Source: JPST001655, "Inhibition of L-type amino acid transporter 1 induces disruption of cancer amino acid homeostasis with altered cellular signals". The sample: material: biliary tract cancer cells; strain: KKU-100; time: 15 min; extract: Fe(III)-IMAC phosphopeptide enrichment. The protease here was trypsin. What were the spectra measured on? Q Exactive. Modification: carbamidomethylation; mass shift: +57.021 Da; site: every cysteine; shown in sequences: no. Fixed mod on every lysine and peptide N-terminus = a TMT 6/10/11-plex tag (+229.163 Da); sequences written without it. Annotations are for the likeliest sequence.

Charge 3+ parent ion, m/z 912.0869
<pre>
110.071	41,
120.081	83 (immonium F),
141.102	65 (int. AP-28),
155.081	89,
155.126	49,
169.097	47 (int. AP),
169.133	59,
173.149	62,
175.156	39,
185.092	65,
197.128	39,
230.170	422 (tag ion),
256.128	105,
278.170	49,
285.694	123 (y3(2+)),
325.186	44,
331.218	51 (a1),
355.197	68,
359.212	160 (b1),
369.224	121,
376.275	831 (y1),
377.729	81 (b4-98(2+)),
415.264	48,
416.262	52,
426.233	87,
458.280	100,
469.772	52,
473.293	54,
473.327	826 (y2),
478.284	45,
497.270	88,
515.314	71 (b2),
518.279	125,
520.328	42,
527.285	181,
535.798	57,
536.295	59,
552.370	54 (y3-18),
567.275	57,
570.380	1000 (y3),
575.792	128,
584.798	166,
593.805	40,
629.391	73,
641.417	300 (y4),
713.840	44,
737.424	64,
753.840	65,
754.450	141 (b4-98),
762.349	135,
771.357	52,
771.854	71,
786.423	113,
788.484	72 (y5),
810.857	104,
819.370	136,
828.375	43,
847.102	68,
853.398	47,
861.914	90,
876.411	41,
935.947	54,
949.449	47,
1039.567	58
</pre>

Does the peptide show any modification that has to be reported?
Modified: yes (phosphorylation on T4 and phosphorylation on S6).

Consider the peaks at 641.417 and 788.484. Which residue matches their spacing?
A gap of 147.067 fits phenylalanine (F), residue mass 147.068.

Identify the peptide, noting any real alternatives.
ERRT(+79.97)PS(+79.97)DDEEDNLFAPPK - 0.99